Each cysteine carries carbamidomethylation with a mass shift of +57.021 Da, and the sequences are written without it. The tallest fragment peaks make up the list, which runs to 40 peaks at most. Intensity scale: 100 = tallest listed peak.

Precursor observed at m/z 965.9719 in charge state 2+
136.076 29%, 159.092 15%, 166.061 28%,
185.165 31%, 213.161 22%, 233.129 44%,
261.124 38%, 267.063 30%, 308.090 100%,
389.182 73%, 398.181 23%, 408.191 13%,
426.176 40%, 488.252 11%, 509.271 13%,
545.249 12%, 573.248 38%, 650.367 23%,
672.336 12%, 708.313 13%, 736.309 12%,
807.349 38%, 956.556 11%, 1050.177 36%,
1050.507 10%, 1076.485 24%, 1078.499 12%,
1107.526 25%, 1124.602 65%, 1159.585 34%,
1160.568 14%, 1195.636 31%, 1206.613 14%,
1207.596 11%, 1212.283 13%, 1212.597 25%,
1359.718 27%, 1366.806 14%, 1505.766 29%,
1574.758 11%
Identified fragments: 509.27 is y4, 672.34 is y5, 1124.60 is y9, 1195.64 is y10, 1505.77 is y12, 166.06 is b1, 426.18 is b3, 573.25 is b4, 736.31 is b5, 807.35 is b6, 398.18 is a3, 545.25 is a4, 708.31 is a5, 408.19 is internal PYF, 136.08 is imm. Y
Proposed sequence: [Formyl]-HPYFYAPELLYYAQK
Probability: 90%
Not ruled out: nothing close
Error: -0.5 ppm | Matched intensity: 37% | Bonds covered: 7 of 14 | Protein match: Albumin (ALB, P49065) | Protein's organism: Oryctolagus cuniculus | Residues whose order the peaks leave open: P2-Y3, P7-L10, Y12-K15

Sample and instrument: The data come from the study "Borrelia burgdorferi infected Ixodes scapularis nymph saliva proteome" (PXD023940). Sample conditions: organism: Ixodes scapularis; material: saliva. The proteins had been digested by trypsin. The mass spectrometer used for acquisition was Q Exactive.